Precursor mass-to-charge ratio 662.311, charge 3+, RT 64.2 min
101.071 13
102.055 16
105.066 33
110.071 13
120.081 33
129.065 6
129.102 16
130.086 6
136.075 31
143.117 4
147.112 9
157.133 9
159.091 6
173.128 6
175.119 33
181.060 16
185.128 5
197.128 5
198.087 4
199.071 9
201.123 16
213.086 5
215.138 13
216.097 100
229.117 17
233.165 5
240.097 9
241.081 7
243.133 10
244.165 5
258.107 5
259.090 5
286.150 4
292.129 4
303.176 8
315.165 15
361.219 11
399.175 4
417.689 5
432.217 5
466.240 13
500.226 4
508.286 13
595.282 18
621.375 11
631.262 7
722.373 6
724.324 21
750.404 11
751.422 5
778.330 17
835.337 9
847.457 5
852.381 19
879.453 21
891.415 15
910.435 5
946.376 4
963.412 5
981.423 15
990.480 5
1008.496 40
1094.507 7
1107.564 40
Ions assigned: 175.119 -> y1 +R | 303.176 -> y2 +Q | 466.240 -> y3 +Y | 595.282 -> y4 +E | 724.324 -> y5 +E | 852.381 -> y6 +Q | 981.423 -> y7 +E | 1094.507 -> y8 +L | 399.175 -> b3 +FNH | 500.226 -> b4 +T | 631.262 -> b5 +M | 778.330 -> b6 +F | 891.415 -> b7 +I | 286.150 -> y2-NH3 | 417.689 -> y6-H2O++ | 963.412 -> y7-H2O | 101.071 -> imm. Q | 102.055 -> imm. E | 110.071 -> imm. H | 120.081 -> imm. F | 136.075 -> imm. Y
Peptide: FNHTMFILEQEEYQR (0.99)
Modifications: none | Elemental formula: C89H129N23O27S | Calculated monoisotopic mass: 1983.9149 Da | Explained intensity: 36% | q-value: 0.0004 | Precursor neutral mass: 1983.911 Da | Cleavage: one end was not made by the enzyme | Residues whose order the peaks leave open: F1-H3

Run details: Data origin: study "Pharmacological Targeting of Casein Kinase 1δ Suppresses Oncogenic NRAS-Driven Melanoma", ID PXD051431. Organism(s): Homo sapiens. The study asks how oncogenic NRAS Q61 mutants are stabilised in melanoma and identifies CK1δ and the deubiquitinase USP46 as regulators. Tandem affinity purification coupled to mass spectrometry was used to find interactors of FLAG-S-tagged NRAS Q61R and USP46, compared with an empty vector control, in melanoma cells. Sample conditions: material: cells; treatment: bait: FLAG-S-USP46; extract: tandem affinity purification (anti-FLAG then S-protein). Proteolysis: trypsin. Fragmentation was carried out by HCD, with Q Exactive as the instrument.